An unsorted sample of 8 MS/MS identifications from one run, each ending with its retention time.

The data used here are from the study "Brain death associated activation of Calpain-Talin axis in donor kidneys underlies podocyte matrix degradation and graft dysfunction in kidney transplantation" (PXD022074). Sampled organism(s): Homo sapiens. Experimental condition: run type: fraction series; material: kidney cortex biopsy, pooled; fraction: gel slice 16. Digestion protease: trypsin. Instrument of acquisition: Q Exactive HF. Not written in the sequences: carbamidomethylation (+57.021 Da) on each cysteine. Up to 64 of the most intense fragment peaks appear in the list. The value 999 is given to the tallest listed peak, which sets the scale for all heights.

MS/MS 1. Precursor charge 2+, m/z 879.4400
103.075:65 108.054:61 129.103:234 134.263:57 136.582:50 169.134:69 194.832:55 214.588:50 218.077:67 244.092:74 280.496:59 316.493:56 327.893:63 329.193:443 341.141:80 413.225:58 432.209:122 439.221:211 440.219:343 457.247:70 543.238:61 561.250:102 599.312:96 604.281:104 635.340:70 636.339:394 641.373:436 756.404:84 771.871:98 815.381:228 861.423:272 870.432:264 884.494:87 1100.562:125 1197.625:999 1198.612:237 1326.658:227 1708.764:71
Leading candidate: KSTDEPSEKDALQPGR
Estimated probability: 0.99
Next best: -
Assignments: y11 = 1197.625; y3 = 329.193; y6 = 641.373; y4-17 = 440.219; p-18^2 = 870.432; y15^2 = 815.381; y12 = 1326.658; y10 = 1100.562; b4 = 432.209; b5 = 561.250; y14^2 = 771.871; y11^2 = 599.312; y8 = 884.494; y7 = 756.404; y4 = 457.247; b5-18 = 543.238
RT: 24.9 min

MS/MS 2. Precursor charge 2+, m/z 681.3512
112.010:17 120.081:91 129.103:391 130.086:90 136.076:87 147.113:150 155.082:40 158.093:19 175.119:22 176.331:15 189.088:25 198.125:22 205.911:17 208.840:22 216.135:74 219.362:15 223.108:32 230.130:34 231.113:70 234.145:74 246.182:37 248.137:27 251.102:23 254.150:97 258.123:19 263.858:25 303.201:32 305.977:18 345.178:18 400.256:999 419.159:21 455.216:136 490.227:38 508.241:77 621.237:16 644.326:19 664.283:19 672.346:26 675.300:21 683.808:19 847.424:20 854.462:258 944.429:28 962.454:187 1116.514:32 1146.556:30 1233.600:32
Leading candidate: KSYEPLEDPGVK
Estimated probability: 0.99
Next best: -
Assignments: y4 = 400.256; y1-18 = 129.103; y8 = 854.462; b8 = 962.454; y1 = 147.113; internal PLED = 455.216; internal PGV = 254.150; y1-17 = 130.086; imm. Y = 136.076; b4 = 508.241; b2 = 216.135; internal PG = 155.082; b4-18 = 490.227; y2 = 246.182; y11 = 1233.600; b10 = 1116.514; internal SY-28 = 223.108; y3 = 303.201; y10 = 1146.556; b8-18 = 944.429; p-18^2 = 672.346; internal SY = 251.102; b2-18 = 198.125; b7 = 847.424; y6 = 644.326
RT: 32.7 min

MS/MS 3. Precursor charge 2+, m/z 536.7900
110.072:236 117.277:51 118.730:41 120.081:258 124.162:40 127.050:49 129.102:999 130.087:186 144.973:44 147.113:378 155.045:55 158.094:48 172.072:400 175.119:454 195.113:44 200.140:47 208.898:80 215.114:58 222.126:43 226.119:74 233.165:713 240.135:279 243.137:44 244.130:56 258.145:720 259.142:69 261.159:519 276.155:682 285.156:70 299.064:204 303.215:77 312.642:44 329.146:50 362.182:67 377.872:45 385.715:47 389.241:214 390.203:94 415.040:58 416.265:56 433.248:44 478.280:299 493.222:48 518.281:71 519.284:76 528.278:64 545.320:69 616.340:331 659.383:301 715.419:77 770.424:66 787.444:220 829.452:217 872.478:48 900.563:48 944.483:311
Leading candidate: KDNVAEQLR
Estimated probability: 0.99
Next best: -
Assignments: y1 = 175.119; y5 = 616.340; y8 = 944.483; y7 = 829.452; y6 = 715.419; b2-18 = 226.119; b5 = 528.278; y3 = 416.265; b2 = 244.130; y1-17 = 158.094
RT: 25.0 min

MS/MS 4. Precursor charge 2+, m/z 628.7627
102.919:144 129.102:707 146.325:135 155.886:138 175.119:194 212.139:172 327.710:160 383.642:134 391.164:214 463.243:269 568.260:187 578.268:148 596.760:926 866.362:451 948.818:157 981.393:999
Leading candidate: M(ox)KDQCDKCR
Estimated probability: 0.99
Next best: -
Assignments: y7 = 981.393; p-64^2 = 596.760; y6 = 866.362; y3 = 463.243; b3 = 391.164; y1 = 175.119; b2-64 = 212.139; y4 = 578.268
RT: 17.3 min

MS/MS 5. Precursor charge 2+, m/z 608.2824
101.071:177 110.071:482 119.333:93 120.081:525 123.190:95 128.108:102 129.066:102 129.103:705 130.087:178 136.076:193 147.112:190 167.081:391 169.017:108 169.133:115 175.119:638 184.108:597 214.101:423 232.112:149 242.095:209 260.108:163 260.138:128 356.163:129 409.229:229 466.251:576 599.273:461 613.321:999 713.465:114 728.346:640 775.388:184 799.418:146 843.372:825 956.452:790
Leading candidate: QMLDDFGPHR
Estimated probability: 0.99
Next best: -
Assignments: y5 = 613.321; y7 = 843.372; y8 = 956.452; y6 = 728.346; y1 = 175.119; y4 = 466.251; imm. F = 120.081; imm. H = 110.071; p-18^2 = 599.273; y3 = 409.229; b2-18 = 242.095; a1 = 101.071; b2 = 260.108; a2 = 232.112; b3-17 = 356.163
RT: 38.9 min

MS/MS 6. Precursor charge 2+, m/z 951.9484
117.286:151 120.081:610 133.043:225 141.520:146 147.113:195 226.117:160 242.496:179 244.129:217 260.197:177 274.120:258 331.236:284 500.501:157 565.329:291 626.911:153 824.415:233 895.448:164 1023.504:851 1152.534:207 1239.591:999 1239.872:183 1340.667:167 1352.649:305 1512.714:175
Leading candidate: VGSFCLSEAGAGSDSFALK
Estimated probability: 0.99
Next best: -
Assignments: y13 = 1239.591; y11 = 1023.504; imm. F = 120.081; y14 = 1352.649; y5 = 565.329; y3 = 331.236; internal CL = 274.120; y8 = 824.415; imm. C(cam) = 133.043; b3 = 244.129; y12 = 1152.534; y1 = 147.113; y2 = 260.197; y15 = 1512.714; y9 = 895.448; b3-18 = 226.117
RT: 56.9 min

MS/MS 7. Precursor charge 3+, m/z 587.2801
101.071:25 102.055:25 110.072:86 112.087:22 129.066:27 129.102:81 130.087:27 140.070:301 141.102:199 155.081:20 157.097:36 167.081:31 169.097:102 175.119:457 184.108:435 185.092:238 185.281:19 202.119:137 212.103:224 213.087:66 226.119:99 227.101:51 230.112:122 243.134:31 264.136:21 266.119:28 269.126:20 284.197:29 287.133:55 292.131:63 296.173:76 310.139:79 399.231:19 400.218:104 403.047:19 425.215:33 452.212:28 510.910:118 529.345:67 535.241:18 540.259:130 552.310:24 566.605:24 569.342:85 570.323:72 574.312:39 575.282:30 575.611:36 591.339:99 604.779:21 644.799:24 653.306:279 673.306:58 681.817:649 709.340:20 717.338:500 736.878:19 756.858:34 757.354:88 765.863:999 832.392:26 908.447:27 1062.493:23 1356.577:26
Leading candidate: QTPAGPETEEEPYRR
Estimated probability: 0.99
Next best: -
Assignments: y13^2 = 765.863; y11^2 = 681.817; y12^2 = 717.338; y1 = 175.119; y10^2 = 653.306; b2-18 = 212.103; internal PA-28 = 141.102; a2 = 202.119; y8^2 = 540.259; b2 = 230.112; y13^3 = 510.910; internal PA = 169.097; y4 = 591.339; internal PAG = 226.119; y13-17^2 = 757.354; b3-17 = 310.139; y4^2 = 296.173; b2-17 = 213.087; y11-17^2 = 673.306; internal PE = 227.101; y4-17 = 574.312; y13-18^2 = 756.858; y6^2 = 425.215; internal PAGPE = 452.212; internal AG = 129.066; y6-17 = 832.392; a1 = 101.071; imm. E = 102.055; y10-17^2 = 644.799; y8-17 = 1062.493; imm. R-17 = 112.087; y9^2 = 604.779; internal GP = 155.081
RT: 28.3 min

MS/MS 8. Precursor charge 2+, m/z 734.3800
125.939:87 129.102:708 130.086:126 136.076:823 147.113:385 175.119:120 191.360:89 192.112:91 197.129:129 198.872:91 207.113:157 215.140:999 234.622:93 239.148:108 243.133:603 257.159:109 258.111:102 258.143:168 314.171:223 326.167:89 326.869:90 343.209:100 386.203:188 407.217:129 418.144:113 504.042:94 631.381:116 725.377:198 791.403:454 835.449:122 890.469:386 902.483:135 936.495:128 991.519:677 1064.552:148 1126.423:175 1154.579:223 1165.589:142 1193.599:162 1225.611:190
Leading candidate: ELAYTVCQEVKK
Estimated probability: 0.99
Next best: -
Assignments: a2 = 215.140; imm. Y = 136.076; y1-18 = 129.102; y8 = 991.519; b2 = 243.133; y6 = 791.403; y7 = 890.469; y1 = 147.113; y9 = 1154.579; b3 = 314.171; p-18^2 = 725.377; y10 = 1225.611; y1-17 = 130.086; y5 = 631.381
RT: 34.9 min